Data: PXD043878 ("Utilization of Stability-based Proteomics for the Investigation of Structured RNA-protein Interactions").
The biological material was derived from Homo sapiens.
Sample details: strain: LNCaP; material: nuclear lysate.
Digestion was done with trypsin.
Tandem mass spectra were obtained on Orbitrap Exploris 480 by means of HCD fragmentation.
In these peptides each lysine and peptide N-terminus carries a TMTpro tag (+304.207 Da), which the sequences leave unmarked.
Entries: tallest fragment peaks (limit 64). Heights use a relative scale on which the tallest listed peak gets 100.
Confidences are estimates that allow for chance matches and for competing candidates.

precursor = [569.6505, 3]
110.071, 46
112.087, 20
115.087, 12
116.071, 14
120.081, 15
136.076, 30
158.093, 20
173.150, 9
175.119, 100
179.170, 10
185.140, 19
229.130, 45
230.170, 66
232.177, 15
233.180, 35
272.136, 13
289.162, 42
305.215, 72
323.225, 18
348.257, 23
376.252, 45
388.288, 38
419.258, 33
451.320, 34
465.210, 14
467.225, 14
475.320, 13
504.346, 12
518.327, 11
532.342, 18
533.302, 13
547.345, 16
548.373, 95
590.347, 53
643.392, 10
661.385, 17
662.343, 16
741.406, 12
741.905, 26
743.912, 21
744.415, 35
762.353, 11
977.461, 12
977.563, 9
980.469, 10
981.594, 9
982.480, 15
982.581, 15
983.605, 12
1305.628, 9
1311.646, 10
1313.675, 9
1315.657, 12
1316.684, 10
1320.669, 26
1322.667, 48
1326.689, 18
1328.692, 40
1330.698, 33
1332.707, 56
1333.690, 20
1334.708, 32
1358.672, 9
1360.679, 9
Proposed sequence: NIEKM(ox)YER
Match probability: 99%
Alternatives: none in contention
Mods: oxidation on M5 | Calculated monoisotopic mass: 1705.9318 Da | Precursor mass error: -1.3 ppm | Intensity explained: 22% | Protein match: DNA-dependent protein kinase catalytic subunit (PRKDC, P78527) | Taxon: Homo sapiens | Observed mass: 1705.930 Da | Residues whose order the peaks leave open: Y6-E7
Peak assignments: 175.119 is y1 +R, 467.225 is y3 +YE, 419.258 is b1 +N, 532.342 is b2 +I, 661.385 is b3 +E, 547.345 is b4^2 +K, 158.093 is y1-NH3, 504.346 is a2, 112.087 is imm(R-NH3), 136.076 is imm(Y), 305.215 is cleaved tag